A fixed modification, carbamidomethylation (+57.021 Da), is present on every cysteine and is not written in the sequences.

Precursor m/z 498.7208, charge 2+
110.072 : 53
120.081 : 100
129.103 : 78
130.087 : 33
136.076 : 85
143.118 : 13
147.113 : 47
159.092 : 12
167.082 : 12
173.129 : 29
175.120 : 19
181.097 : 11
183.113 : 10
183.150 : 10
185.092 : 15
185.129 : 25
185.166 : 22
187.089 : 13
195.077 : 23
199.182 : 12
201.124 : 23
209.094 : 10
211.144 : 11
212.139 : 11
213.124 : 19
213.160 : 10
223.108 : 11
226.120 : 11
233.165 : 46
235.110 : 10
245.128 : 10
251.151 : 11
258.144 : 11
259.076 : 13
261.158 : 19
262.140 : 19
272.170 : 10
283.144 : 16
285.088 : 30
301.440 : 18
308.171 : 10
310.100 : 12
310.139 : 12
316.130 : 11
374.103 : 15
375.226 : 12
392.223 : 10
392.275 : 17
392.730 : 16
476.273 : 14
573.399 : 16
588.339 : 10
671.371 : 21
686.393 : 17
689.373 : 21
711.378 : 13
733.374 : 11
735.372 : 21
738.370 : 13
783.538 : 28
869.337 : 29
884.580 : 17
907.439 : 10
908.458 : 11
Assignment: [-17.0265]-QM[+15.9949]DFTLDK
Probability correct: 0.99
Monoisotopic mass: 995.4270 Da
Explained intensity: 28%
Protein: Sucrase-isomaltase, intestinal (si, A0AC58HWA7)
Position in protein: 1244-1251
Protein's organism: Danio rerio
Neutral mass: 995.427 Da
Order not shown by the fragments: Q1-M2
Fragment matches: 120.081: imm. F; 129.103: y1-H2O; 130.087: y1-NH3; 147.113: y1; 195.077: b2-CH4SO; 259.076: b2; 262.140: y2; 374.103: b3; 375.226: y3; 476.273: y4; 738.370: y6

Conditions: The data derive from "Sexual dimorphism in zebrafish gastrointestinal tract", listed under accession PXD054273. This one is from Danio rerio. Conditions of this sample: material: gastrointestinal tract. Cleaved with trypsin. Spectra from Q Exactive HF, fragmentation method HCD.